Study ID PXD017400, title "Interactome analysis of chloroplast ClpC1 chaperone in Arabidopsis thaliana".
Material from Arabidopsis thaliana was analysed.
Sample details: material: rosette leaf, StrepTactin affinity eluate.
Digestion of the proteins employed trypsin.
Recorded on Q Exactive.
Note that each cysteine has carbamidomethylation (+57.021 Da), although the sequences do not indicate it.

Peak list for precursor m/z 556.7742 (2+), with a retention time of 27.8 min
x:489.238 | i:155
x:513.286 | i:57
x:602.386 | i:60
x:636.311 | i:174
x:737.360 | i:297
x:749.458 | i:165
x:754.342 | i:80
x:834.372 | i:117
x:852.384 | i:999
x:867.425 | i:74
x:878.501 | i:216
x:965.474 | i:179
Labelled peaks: y7 at 852.38, y6 at 737.36, y8 at 965.47, y5 at 636.31, y4 at 489.24, y7-H2O at 834.37
What it could be:
- FLDTFAQDR - 0.99
Backbone bonds with an ion: 5 of 8
Measured neutral mass: 1111.534 Da
Order not fixed by the main ion series: A6-R9